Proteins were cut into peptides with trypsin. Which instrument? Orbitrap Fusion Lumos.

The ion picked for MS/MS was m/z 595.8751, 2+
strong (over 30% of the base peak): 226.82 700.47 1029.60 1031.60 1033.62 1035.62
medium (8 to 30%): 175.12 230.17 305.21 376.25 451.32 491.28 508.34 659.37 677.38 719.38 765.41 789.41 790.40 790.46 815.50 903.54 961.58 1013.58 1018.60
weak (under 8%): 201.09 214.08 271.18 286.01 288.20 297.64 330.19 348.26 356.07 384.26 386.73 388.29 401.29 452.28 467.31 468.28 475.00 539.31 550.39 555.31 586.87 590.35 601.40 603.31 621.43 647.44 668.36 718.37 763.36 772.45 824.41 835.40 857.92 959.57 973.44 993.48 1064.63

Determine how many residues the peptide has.
The peptide is 8 residues long.

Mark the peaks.
175.12: y1 +R | 288.20: y2 +L | 401.29: y3 +I | 601.40: y5 +SL | 700.47: y6 +V | 815.50: y7 +D | 376.25: b1 +[TMTpro]-A | 491.28: b2 +D | 590.35: b3 +V | 677.38: b4 +S | 790.46: b5 +L | 271.18: y2-NH3 | 384.26: y3-NH3 | 659.37: b4-H2O | 772.45: b5-H2O | 348.26: a1 | 586.87: parent-H2O^2 | 305.21: intact tag

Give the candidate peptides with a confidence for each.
{"[TMTpro]-ADVSLILR": "confident, 99%"}

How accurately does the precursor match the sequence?
The calculated m/z comes out at 595.8750, for an error of +0.1 ppm.

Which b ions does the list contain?
b1, b2, b3, b4 and b5.

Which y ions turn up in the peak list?
y1, y2, y3, y5, y6 and y7.

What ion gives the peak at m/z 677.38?
m/z 677.38 represents b4, namely the first 4 residues (ADVS), charge 1+.